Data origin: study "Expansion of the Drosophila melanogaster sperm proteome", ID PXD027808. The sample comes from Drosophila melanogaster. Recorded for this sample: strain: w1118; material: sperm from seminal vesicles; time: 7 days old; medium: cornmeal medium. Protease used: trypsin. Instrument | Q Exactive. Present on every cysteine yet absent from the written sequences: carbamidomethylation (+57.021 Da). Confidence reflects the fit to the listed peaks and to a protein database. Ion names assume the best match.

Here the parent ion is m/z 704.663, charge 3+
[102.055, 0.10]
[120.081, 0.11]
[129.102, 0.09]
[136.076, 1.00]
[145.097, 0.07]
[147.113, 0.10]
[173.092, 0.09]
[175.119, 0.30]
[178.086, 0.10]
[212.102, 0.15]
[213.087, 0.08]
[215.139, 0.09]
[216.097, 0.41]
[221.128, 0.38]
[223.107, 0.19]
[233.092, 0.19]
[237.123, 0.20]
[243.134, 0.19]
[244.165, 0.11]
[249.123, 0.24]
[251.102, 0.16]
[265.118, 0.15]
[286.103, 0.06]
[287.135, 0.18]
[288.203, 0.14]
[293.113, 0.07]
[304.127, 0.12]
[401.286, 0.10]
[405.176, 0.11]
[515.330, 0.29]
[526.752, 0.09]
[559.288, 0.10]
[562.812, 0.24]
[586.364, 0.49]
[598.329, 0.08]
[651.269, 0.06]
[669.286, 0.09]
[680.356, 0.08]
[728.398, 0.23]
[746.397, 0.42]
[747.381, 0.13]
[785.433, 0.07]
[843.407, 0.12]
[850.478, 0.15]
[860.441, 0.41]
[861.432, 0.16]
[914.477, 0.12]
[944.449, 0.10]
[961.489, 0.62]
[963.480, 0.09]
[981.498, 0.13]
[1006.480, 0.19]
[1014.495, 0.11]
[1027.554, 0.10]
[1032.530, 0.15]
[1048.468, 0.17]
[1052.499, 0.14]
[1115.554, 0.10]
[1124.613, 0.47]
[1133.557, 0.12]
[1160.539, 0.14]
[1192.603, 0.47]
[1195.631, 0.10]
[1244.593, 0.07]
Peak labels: y(1) +R at 175.119; y(2) +L at 288.203; y(3) +L at 401.286; y(4) +N at 515.330; y(5) +A at 586.364; y(6) +C at 746.397; y(7) +N at 860.441; y(8) +T at 961.489; y(9) +A at 1032.530; y(10) +T at 1133.557; b(2) +YS at 251.102; y(7)-NH3 at 843.407; y(8)-NH3 at 944.449; y(10)-H2O at 1115.554; y(11)-H2O at 1244.593; b(2)-H2O at 233.092; b(3)-H2O at 304.127; b(4)-H2O at 405.176; b(6)-H2O at 669.286; a(2) at 223.107; internal AT-CO at 145.097; internal AT at 173.092; internal TN at 216.097; internal TY-CO at 237.123; internal TY at 265.118; internal ATN at 287.135; internal YE at 293.113; imm. E at 102.055; imm. Y at 136.076
Peptide: YSATYTYETATNCANLLR - 99%
PTMs: only the fixed ones
Bond coverage: 11 of 17
From protein: Dynein-1, subspecies f (Dhc98D, Q9VAV5)
Protein positions: 691-708
Precursor neutral mass: 2110.967 Da
Order not fixed by the main ion series: Y1-S2, A3-E8